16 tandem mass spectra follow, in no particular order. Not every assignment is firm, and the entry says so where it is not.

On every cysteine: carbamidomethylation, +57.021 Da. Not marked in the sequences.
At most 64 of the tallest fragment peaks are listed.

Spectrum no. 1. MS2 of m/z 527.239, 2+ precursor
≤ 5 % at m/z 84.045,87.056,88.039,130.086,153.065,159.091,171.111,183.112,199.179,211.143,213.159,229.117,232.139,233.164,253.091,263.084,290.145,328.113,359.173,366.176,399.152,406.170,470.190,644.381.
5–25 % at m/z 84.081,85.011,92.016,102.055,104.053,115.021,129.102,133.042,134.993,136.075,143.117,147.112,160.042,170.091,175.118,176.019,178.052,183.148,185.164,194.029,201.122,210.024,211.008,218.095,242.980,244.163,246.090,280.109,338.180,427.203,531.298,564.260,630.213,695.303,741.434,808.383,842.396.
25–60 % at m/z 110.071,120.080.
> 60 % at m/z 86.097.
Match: NMLMHHDR
Chance of being right: 90%
Modified residues: none
Explained intensity: 35%
Bonds covered: 6 of 7
Identified fragments:
mz,ion
86.097,imm L/I
87.056,a1
88.039,imm D
104.053,imm M
110.071,imm H
175.118,y1
218.095,a2
246.090,b2
290.145,y2
359.173,b3
427.203,y3
564.260,y4
695.303,y5
808.383,y6

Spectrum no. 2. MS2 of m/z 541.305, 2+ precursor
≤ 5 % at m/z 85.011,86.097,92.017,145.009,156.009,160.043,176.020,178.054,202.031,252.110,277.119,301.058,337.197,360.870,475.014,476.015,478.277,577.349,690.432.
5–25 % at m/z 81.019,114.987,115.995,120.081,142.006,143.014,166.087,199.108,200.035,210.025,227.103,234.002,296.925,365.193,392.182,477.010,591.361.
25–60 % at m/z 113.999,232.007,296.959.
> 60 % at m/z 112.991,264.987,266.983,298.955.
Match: GGHLILVPEF
Chance of being right: 85%
Other contenders: none of these - 15%
Modified residues: none
Explained intensity: 8%
Bonds covered: 6 of 9
Identified fragments:
mz,ion
86.097,imm L/I
120.081,imm F
166.087,y1
252.110,b3
277.119,y2-H2O
337.197,a4
365.193,b4
392.182,y3
478.277,b5
591.361,b6
690.432,b7

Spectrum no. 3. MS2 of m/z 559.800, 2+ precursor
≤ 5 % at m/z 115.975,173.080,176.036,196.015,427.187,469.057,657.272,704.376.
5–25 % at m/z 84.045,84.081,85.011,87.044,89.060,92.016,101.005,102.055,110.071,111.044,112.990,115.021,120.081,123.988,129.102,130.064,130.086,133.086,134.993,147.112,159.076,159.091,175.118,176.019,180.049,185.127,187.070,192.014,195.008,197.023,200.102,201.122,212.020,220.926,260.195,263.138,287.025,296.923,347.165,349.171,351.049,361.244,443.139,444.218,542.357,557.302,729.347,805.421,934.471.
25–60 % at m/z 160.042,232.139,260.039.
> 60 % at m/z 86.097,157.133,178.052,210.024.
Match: AIETDDLTIK
Chance of being right: 90%
Modified residues: none
Explained intensity: 29%
Bonds covered: 6 of 9
Identified fragments:
mz,ion
84.045,imm E-H2O
84.081,imm K-NH3
86.097,imm L/I
102.055,imm E
129.102,y1-H2O
130.086,y1-NH3
147.112,y1
157.133,a2
185.127,b2
260.195,y2
361.244,y3
704.376,y6
805.421,y7
934.471,y8

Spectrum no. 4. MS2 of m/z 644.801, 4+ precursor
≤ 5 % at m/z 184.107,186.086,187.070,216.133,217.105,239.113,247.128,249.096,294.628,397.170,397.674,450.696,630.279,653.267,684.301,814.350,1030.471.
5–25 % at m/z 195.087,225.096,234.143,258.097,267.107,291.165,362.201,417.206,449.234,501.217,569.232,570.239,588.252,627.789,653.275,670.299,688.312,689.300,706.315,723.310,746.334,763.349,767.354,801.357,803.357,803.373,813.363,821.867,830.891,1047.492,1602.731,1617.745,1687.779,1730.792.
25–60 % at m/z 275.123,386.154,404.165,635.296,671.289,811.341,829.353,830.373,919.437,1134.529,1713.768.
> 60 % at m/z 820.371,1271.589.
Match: HHEPSTR(cit)AGSSR(cit)HSQVGQGESAGSK
Chance of being right: 60%
Other contenders: HHEPSTR(cit)AGSSRHSQ(deam)VGQGESAGSK - 40%
The site of the modification is ambiguous.
Identified fragments for the leading candidate:
mz,ion
186.086,int GQ
187.070,int GE
216.133,y2-H2O
225.096,int HS
234.143,y2
239.113,int HE-CO
247.128,a2
249.096,int HE-H2O
267.107,int HE
275.123,b2
291.165,y3
294.628,b5++
362.201,y4
386.154,b3-H2O
404.165,b3
417.206,int STR(cit)A
449.234,y5
450.696,b8-NH3++
501.217,b4
570.239,b5-H2O
588.252,b5
627.789,y13-NH3++
635.296,y7
671.289,b6-H2O
689.300,b6
746.334,y8-NH3
763.349,y8
803.357,y9-NH3
820.371,y9
821.867,y17-NH3++
829.353,b7-NH3
830.373,y17++
919.437,y10
1030.471,y11-NH3
1047.492,y11
1134.529,y12
1271.589,y13
1602.731,y16
1713.768,y18-NH3
1730.792,y18

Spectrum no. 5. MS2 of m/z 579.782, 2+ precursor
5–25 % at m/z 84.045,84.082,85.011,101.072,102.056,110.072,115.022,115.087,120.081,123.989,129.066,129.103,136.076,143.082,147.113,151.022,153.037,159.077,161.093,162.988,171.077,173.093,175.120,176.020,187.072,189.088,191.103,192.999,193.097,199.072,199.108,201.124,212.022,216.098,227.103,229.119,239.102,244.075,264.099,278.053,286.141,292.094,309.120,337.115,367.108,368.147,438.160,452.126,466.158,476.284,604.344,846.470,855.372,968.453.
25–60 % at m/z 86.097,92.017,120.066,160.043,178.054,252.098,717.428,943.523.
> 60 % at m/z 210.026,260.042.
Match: TSQTWHGGIAT
Chance of being right: 55%
Other contenders: none of these - 45%
Identified fragments:
mz,ion
84.045,imm Q-NH3
86.097,imm L/I
101.072,imm Q
102.056,y1-H2O
110.072,imm H
120.066,y1
161.093,a2
171.077,b2-H2O
173.093,y2-H2O
189.088,b2
191.103,y2
855.372,b8
968.453,b9

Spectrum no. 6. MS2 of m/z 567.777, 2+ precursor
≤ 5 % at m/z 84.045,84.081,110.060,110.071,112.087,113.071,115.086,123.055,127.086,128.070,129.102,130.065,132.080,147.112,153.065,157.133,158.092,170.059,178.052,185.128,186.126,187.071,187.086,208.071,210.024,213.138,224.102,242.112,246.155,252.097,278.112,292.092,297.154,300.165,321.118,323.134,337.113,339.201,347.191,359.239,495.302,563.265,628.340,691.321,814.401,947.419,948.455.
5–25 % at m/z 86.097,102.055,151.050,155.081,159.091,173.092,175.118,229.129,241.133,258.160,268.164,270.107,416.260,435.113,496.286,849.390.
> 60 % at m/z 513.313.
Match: WVGTGASEAEK
Chance of being right: 85%
Other contenders: none of these - 15%
Modified residues: none
Explained intensity: 17%
Bonds covered: 6 of 10
Identified fragments:
mz,ion
84.045,imm E-H2O
84.081,imm K-NH3
102.055,imm E
129.102,y1-H2O
147.112,y1
159.091,imm W
258.160,a2
347.191,y3
563.265,y5
691.321,y7
849.390,y9
948.455,y10

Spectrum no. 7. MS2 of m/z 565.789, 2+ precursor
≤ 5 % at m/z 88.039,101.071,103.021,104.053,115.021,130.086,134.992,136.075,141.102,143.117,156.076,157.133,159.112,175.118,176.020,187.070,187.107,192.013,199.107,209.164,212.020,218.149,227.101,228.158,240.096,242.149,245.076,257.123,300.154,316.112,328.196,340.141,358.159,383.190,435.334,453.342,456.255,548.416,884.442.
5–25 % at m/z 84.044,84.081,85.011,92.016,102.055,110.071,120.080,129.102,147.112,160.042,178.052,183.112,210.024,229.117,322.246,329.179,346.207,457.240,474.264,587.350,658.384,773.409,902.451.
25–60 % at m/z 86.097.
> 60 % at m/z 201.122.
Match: DLEDALQQAK
Chance of being right: 99%
Modified residues: none
Explained intensity: 66%
Bonds covered: 8 of 9
Identified fragments:
mz,ion
84.044,imm E-H2O
84.081,imm K-NH3
86.097,imm L/I
88.039,a1
101.071,imm Q
102.055,imm E
129.102,y1-H2O
130.086,y1-NH3
147.112,y1
187.070,int DA
201.122,a2
218.149,y2
229.117,b2
242.149,int LQ
245.076,int ED
257.123,int QQ
300.154,int DAL
316.112,int EDA
328.196,y3-H2O
329.179,y3-NH3
346.207,y3
358.159,b3
456.255,y4-H2O
457.240,y4-NH3
474.264,y4
587.350,y5
658.384,y6
773.409,y7
884.442,y8-H2O
902.451,y8

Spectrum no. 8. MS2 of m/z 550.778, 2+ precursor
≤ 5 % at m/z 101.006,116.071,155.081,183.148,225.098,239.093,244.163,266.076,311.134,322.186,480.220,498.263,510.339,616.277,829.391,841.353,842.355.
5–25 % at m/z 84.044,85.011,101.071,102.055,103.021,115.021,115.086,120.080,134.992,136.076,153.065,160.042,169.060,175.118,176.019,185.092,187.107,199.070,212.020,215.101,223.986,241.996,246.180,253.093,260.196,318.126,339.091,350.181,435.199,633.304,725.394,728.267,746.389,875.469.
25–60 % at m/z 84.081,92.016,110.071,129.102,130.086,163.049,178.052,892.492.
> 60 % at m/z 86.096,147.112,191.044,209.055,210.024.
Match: EGGPNNHLLK plus a sodium ion in place of a proton (+21.982 Da), site not determined
Chance of being right: 90%
Identified fragments:
mz,ion
84.081,imm K-NH3
86.096,imm L/I
110.071,imm H
129.102,y1-H2O
130.086,y1-NH3
147.112,y1
155.081,int GP
191.044,b2-H2O
209.055,b2
260.196,y2
266.076,b3
510.339,y4
728.267,b7
841.353,b8
842.355,b8 13C
875.469,y8-NH3
892.492,y8

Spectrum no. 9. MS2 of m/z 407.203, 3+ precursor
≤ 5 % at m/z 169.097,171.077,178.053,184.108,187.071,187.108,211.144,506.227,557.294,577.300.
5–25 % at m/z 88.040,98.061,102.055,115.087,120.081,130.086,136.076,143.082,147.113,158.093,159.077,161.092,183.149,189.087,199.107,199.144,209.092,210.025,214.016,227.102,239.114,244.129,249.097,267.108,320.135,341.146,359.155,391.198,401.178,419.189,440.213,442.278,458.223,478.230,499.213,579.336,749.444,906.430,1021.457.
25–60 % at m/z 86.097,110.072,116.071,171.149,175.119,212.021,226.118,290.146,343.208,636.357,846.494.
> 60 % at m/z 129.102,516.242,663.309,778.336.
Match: VVDKDFPEDR
Chance of being right: 99%
Modified residues: none
Explained intensity: 49%
Bonds covered: 8 of 9
Identified fragments:
mz,ion
88.040,imm D
102.055,imm E
120.081,imm F
158.093,y1-NH3
171.149,a2
175.119,y1
199.107,int PE-CO
199.144,b2
209.092,int PE-H2O
227.102,int PE
244.129,int DK
290.146,y2
359.155,int DKD
391.198,int KDF
401.178,y3-H2O
419.189,y3
458.223,int VDKD
499.213,y4-NH3
506.227,int DKDF
516.242,y4
557.294,b5
663.309,y5
778.336,y6
906.430,y7
1021.457,y8

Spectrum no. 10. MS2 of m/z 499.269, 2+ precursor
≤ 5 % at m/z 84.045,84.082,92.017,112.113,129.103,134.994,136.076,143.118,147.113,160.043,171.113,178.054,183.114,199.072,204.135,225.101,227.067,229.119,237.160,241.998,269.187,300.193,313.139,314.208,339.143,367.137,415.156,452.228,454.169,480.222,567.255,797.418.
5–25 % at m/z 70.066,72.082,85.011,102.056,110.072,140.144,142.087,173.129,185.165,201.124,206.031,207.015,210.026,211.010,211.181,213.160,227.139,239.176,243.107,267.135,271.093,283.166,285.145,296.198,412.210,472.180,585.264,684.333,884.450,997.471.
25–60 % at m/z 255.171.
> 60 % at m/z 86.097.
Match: ISLVLGGDHS
Chance of being right: 99%
Modified residues: none
Explained intensity: 52%
Bonds covered: 7 of 9
Identified fragments:
mz,ion
72.082,imm V
86.097,imm L/I
110.072,imm H
143.118,int LG-CO
171.113,int LG
173.129,a2
183.114,b2-H2O
185.165,int LV-CO
201.124,b2
213.160,int LV
225.101,y2-H2O
243.107,y2
296.198,b3-H2O
300.193,int SLV
314.208,b3
367.137,int GGDH
415.156,y4
454.169,y5-H2O
472.180,y5
567.255,y6-H2O
585.264,y6
684.333,y7
797.418,y8
884.450,y9

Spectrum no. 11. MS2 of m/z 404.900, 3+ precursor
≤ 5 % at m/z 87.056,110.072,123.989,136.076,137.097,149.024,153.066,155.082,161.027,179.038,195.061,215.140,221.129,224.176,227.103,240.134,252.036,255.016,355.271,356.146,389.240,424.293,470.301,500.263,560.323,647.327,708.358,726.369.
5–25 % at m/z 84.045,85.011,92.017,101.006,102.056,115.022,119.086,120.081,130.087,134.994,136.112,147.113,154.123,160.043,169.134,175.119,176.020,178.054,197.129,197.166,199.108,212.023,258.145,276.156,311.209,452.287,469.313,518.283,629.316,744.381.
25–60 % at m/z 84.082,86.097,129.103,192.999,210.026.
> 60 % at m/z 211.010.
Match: KILNPEEIEK
Chance of being right: 99%
Modified residues: none
Explained intensity: 36%
Bonds covered: 7 of 9
Identified fragments:
mz,ion
84.045,imm E-H2O
84.082,imm K-NH3
86.097,imm L/I
87.056,imm N
102.056,imm E
129.103,y1-H2O
130.087,y1-NH3
147.113,y1
169.134,b3-H2O++
224.176,b2-H2O
258.145,y2-H2O
276.156,y2
355.271,b3
356.146,int PEE
389.240,y3
452.287,b4-NH3
469.313,b4
518.283,y4
629.316,y5-H2O
647.327,y5
726.369,y6-H2O
744.381,y6

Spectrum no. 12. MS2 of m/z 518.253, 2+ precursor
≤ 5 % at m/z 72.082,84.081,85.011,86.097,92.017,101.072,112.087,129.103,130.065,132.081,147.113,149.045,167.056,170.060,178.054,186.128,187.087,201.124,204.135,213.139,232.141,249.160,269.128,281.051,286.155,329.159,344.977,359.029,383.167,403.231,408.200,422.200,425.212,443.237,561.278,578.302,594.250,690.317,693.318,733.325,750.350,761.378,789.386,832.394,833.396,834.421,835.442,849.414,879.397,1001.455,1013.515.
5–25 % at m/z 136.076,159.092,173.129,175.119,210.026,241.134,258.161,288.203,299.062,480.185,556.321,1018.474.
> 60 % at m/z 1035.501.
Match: WVGDLPNGR, carrying a sodium ion in place of a proton (+21.982 Da) at an undetermined site
Chance of being right: 90%
Identified fragments:
mz,ion
72.082,imm V
86.097,imm L/I
112.087,imm R-NH3
159.092,imm W
175.119,y1
232.141,y2
258.161,a2
286.155,b2
329.159,y3-NH3
425.212,y8++
443.237,y4
480.185,b4
556.321,y5
690.317,b6
733.325,y7-NH3
750.350,y7
832.394,y8-NH3
849.414,y8
1035.501,precursor

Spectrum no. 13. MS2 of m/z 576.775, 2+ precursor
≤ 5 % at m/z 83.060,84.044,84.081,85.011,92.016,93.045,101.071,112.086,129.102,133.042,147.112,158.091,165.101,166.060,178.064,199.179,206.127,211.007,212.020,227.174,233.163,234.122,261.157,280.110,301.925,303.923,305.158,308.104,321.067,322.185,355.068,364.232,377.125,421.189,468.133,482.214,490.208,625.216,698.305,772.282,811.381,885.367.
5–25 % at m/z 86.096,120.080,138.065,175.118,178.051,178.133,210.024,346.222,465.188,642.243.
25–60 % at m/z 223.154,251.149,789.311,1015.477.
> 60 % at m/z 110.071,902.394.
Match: HLIFCCFR
Chance of being right: 99%
Modified residues: only the fixed ones
Explained intensity: 84%
Bonds covered: 7 of 7
Identified fragments:
mz,ion
86.096,imm L/I
110.071,imm H
112.086,imm R-NH3
120.080,imm F
133.042,imm C(cam)
158.091,y1-NH3
175.118,y1
199.179,int LI-CO
223.154,a2
227.174,int LI
233.163,int IF-CO
251.149,b2
261.157,int IF
280.110,int FC-CO
305.158,y2-NH3
308.104,int FC
321.067,int CC
322.185,y2
346.222,b3-H2O
364.232,b3
421.189,int IFC
465.188,y3-NH3
468.133,int FCC
482.214,y3
625.216,y4-NH3
642.243,y4
772.282,y5-NH3
789.311,y5
885.367,y6-NH3
902.394,y6
1015.477,y7

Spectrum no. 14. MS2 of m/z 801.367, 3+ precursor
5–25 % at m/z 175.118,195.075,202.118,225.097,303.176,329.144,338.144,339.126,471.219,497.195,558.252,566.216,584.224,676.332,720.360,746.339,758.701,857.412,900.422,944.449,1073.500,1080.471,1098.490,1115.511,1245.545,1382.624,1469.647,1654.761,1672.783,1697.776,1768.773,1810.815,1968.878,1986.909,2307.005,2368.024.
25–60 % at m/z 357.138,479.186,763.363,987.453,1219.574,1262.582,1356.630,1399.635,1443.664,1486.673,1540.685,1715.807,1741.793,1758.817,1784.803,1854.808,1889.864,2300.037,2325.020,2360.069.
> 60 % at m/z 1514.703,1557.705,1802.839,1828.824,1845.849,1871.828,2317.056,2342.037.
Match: no confident match

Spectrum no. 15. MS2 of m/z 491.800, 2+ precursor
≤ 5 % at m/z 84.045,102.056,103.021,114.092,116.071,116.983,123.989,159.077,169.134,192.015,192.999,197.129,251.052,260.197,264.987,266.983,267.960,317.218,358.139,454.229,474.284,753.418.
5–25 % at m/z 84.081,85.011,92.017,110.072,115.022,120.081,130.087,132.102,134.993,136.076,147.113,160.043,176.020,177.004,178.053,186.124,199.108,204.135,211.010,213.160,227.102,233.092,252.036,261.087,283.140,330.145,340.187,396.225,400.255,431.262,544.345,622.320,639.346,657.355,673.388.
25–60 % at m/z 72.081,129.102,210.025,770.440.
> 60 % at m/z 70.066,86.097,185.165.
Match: VIPELNGKL
Chance of being right: 95%
Modified residues: none
Explained intensity: 55%
Bonds covered: 7 of 8
Identified fragments:
mz,ion
70.066,imm P
72.081,imm V
84.045,imm E-H2O
84.081,imm K-NH3
86.097,imm L/I
102.056,imm E
114.092,y1-H2O
132.102,y1
185.165,a2
186.124,int GK
199.108,int PE-CO
213.160,b2
227.102,int PE
260.197,y2
317.218,y3
340.187,int IPE
431.262,y4
454.229,int PELN
544.345,y5
639.346,int PELNGK
673.388,y6
753.418,y7-NH3
770.440,y7

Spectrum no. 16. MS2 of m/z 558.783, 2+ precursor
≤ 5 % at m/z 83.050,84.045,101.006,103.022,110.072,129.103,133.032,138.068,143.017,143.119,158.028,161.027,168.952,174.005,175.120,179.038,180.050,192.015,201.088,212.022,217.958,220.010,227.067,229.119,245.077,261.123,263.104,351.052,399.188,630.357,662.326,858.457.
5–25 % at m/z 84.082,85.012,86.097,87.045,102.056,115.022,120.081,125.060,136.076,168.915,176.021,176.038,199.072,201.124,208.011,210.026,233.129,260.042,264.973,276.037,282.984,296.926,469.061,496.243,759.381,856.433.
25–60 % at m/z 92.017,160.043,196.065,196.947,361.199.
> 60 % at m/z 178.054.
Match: PYPPSVDWR
Chance of being right: 90%
Modified residues: none
Explained intensity: 16%
Bonds covered: 5 of 8
Identified fragments:
mz,ion
136.076,imm Y
175.120,y1
233.129,a2
261.123,b2
361.199,y2
662.326,y5
759.381,y6
856.433,y7

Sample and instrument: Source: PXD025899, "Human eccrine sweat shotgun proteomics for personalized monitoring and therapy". Source organism: Homo sapiens. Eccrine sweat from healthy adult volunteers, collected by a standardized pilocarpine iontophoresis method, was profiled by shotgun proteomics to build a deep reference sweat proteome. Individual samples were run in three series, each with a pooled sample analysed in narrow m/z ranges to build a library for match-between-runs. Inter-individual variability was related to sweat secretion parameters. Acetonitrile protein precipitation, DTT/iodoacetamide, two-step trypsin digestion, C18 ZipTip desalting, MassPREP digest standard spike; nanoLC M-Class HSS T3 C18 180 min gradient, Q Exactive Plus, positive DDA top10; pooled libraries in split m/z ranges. The protein sample was treated with trypsin for digestion. For these measurements the instrument was Q Exactive Plus. Multiply charged fragments may be listed at their singly charged m/z, since the data were charge-deconvoluted.